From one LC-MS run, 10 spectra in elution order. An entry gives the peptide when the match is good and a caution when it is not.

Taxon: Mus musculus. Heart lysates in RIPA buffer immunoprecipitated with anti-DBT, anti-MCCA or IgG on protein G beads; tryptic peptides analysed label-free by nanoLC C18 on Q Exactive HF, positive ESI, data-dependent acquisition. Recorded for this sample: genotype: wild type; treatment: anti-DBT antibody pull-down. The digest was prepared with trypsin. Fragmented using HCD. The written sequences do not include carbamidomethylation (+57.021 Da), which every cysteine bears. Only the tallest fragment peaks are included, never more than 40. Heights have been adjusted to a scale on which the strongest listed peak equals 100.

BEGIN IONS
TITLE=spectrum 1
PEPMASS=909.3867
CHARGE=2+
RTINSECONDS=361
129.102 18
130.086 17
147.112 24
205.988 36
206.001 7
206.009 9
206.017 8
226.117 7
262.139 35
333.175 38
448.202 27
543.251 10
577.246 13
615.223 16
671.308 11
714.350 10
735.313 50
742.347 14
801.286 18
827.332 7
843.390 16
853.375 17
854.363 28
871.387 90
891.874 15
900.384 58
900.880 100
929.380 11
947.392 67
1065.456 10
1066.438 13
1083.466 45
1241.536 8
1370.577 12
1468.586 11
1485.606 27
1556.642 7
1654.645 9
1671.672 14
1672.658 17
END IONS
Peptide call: QREEQAEPDGTEDADK
ID confidence: 0.99
Next best: none found
Fragment assignments: 129.102 y1-H2O | 130.086 y1-NH3 | 147.112 y1 | 262.139 y2 | 333.175 y3 | 448.202 y4 | 543.251 b4 | 577.246 y5 | 615.223 int PDGTED | 671.308 b5 | 714.350 a6 | 735.313 y7 | 742.347 b6 | 827.332 b15-H2O++ | 843.390 a7 | 853.375 b7-H2O | 854.363 b7-NH3 | 871.387 b7 | 900.384 p-H2O++ | 900.880 p-NH3++ | 929.380 y9-H2O | 947.392 y9 | 1065.456 b9-H2O | 1066.438 b9-NH3 | 1083.466 b9 | 1241.536 b11 | 1370.577 b12 | 1468.586 b13-NH3 | 1485.606 b13 | 1556.642 b14 | 1654.645 b15-NH3 | 1671.672 b15

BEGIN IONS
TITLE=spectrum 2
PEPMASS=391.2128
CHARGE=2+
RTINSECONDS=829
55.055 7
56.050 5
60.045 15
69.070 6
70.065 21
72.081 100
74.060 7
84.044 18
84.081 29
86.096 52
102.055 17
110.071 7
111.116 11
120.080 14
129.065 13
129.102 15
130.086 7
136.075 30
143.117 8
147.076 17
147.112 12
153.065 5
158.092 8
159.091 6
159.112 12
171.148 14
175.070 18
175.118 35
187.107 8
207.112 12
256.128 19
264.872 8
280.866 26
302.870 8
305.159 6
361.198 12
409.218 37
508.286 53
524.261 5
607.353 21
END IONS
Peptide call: SSVVSFR
ID confidence: 0.98
Next best: none found
Fragment assignments: 60.045 a1 | 72.081 imm V | 120.080 imm F | 147.076 a2 | 158.092 y1-NH3 | 159.112 int SV-CO | 175.070 b2 | 175.118 y1 | 187.107 int SV | 256.128 b3-H2O | 305.159 y2-NH3 | 409.218 y3 | 508.286 y4 | 607.353 y5

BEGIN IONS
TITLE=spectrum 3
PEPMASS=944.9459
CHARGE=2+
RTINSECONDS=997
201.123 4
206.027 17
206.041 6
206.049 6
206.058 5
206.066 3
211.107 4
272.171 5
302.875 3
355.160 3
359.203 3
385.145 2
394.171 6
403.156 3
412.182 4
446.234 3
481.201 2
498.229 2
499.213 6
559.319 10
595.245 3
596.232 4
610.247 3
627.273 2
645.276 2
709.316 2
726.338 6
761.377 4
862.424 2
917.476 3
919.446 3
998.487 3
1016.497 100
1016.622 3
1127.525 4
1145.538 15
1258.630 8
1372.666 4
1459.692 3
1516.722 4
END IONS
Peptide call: EVGSGSNLEPGTSDLSSPR
ID confidence: 0.99
Next best: none found
Fragment assignments: 201.123 a2 | 211.107 b2-H2O | 272.171 y2 | 355.160 b4-H2O | 359.203 y3 | 412.182 b5-H2O | 446.234 y4 | 499.213 b6-H2O | 559.319 y5 | 726.338 b8-H2O | 761.377 y7 | 862.424 y8 | 919.446 y9 | 998.487 y10-H2O | 1016.497 y10 | 1127.525 y11-H2O | 1145.538 y11 | 1258.630 y12 | 1372.666 y13 | 1459.692 y14 | 1516.722 y15

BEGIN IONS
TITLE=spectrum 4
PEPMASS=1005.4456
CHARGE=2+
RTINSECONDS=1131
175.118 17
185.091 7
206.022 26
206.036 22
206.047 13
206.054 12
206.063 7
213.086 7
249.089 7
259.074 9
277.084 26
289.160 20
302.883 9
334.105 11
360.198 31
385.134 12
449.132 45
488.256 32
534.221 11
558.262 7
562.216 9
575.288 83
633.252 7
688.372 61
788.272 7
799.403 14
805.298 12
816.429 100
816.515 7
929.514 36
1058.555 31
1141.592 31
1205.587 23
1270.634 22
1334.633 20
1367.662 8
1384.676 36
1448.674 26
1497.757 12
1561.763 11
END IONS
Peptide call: M[Oxidation]EGDLNEM[Oxidation]EIQLSQANR
ID confidence: 0.99
Next best: none found
Fragment assignments: 175.118 y1 | 213.086 b2-CH4SO | 249.089 a2 | 259.074 b2-H2O | 277.084 b2 | 289.160 y2 | 334.105 b3 | 360.198 y3 | 385.134 b4-CH4SO | 449.132 b4 | 488.256 y4 | 534.221 a5 | 558.262 y5-NH3 | 562.216 b5 | 575.288 y5 | 688.372 y6 | 788.272 b7-NH3 | 799.403 y7-NH3 | 805.298 b7 | 816.429 y7 | 929.514 y8 | 1058.555 y9 | 1141.592 y10-CH4SO | 1205.587 y10 | 1270.634 y11-CH4SO | 1334.633 y11 | 1384.676 y12-CH4SO | 1448.674 y12 | 1497.757 y13-CH4SO | 1561.763 y13

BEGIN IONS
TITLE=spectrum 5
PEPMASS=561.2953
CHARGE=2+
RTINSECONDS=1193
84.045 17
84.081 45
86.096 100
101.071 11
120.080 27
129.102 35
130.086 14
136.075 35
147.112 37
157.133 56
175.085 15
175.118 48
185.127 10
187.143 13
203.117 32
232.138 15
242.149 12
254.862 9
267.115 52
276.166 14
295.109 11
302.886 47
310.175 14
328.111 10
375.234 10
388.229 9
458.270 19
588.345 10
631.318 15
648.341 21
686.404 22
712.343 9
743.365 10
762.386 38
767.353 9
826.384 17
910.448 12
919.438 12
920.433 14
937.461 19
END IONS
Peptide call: ALGLNEVDYK
ID confidence: 0.80
Next best: none found
Fragment assignments: 84.045 imm E-H2O | 84.081 imm K-NH3 | 86.096 imm L/I | 129.102 y1-H2O | 130.086 y1-NH3 | 136.075 imm Y | 147.112 y1 | 157.133 a2 | 185.127 b2 | 242.149 b3 | 310.175 y2 | 767.353 y6 | 920.433 y8-NH3 | 937.461 y8

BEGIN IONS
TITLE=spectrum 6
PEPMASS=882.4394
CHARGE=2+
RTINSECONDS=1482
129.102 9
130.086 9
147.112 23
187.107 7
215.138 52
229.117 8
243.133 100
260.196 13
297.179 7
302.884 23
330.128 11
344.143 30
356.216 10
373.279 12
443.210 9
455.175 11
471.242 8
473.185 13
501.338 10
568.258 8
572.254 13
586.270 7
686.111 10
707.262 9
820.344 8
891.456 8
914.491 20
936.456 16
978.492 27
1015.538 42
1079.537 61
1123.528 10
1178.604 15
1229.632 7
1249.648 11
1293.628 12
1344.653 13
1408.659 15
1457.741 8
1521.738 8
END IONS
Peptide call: LELDDVTSNM[Oxidation]EQIIK
ID confidence: 0.99
Next best: none found
Fragment assignments: 129.102 y1-H2O | 130.086 y1-NH3 | 147.112 y1 | 215.138 a2 | 229.117 int LD | 243.133 b2 | 260.196 y2 | 330.128 int DDV | 344.143 int LDD | 356.216 b3 | 373.279 y3 | 443.210 int LDDV | 471.242 b4 | 473.185 int ELDD | 501.338 y4 | 568.258 b5-H2O | 586.270 b5 | 891.456 y7 | 914.491 y8-CH4SO | 978.492 y8 | 1015.538 y9-CH4SO | 1079.537 y9 | 1178.604 y10 | 1229.632 y11-CH4SO | 1293.628 y11 | 1344.653 y12-CH4SO | 1408.659 y12 | 1457.741 y13-CH4SO | 1521.738 y13

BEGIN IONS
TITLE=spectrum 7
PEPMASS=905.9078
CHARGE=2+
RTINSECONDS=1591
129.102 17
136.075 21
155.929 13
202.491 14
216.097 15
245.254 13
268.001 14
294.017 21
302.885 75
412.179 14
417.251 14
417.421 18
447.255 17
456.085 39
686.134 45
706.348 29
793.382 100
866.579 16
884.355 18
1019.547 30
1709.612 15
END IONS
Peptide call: unidentified

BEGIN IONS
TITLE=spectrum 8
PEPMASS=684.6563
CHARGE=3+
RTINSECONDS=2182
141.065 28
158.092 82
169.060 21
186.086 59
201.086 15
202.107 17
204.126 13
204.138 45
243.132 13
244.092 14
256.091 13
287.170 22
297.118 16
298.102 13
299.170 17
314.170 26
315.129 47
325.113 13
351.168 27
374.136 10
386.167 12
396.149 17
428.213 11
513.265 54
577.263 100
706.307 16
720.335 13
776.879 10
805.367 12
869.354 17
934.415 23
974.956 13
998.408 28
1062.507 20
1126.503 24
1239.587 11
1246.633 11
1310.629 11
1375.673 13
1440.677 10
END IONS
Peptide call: NAENAIEALKEYEPEM[Oxidation]GK
ID confidence: 0.99
Next best: none found
Fragment assignments: 158.092 a2 | 169.060 b2-NH3 | 186.086 b2 | 201.086 int AE | 243.132 int IE | 244.092 int EN | 287.170 y3-CH4SO | 297.118 b3-H2O | 298.102 b3-NH3 | 299.170 int NAI | 314.170 int AIE | 315.129 b3 | 351.168 y3 | 374.136 int PEM[Oxidation] | 386.167 int AENA | 428.213 int ENAI | 513.265 y5-CH4SO | 577.263 y5 | 706.307 y6 | 720.335 y12++ | 776.879 y13++ | 805.367 y7-CH4SO | 934.415 y8-CH4SO | 998.408 y8 | 1062.507 y9-CH4SO | 1126.503 y9 | 1239.587 y10 | 1246.633 y11-CH4SO | 1310.629 y11 | 1375.673 y12-CH4SO

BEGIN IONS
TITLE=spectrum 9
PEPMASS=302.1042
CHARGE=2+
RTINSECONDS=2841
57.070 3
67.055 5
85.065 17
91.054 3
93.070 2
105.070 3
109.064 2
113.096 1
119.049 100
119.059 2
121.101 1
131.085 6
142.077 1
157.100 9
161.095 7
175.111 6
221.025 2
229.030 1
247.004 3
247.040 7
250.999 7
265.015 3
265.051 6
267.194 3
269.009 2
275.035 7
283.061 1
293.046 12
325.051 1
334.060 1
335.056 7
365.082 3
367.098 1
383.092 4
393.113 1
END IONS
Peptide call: unassigned

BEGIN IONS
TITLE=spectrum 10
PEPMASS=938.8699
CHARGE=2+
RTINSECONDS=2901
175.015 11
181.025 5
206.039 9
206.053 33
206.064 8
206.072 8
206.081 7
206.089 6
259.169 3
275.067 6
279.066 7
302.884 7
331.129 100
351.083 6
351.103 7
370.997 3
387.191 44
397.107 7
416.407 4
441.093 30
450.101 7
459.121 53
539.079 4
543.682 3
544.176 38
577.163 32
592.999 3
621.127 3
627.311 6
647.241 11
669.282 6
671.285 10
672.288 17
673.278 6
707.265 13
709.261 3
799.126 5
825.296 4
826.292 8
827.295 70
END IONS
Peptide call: unassigned